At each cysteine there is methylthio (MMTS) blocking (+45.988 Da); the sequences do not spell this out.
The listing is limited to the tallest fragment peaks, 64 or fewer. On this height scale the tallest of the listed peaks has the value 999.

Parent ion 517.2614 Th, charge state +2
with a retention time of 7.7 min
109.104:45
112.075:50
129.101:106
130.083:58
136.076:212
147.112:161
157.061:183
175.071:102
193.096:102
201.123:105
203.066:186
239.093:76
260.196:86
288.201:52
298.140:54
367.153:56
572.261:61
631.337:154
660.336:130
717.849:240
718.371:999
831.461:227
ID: SDLSNQELK
Confidence: 0.99
Mods: none; Molecular formula: C42H72N12O18; Calculated mass: 1032.5088 Da; Precursor mass error: -0.5 ppm; Bonds covered: 5 of 8; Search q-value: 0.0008; From protein: Diamine oxidase [copper-containing] (AOC1, P19801); Location: 34-42; Precursor neutral mass: 1032.508 Da; Peptide ends: one end was not made by the enzyme
Peak labels: 147.112 = y1 +K, 260.196 = y2 +L, 631.337 = y5 +NQE, 718.371 = y6 +S, 831.461 = y7 +L, 203.066 = b2 +SD, 129.101 = y1-H2O, 298.140 = b3-H2O, 175.071 = a2, 201.123 = int(LS)

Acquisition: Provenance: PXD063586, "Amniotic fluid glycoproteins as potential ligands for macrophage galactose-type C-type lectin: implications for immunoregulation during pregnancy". Sample organism: Homo sapiens. Digestion protease: trypsin. The spectra were recorded on Orbitrap Exploris 480.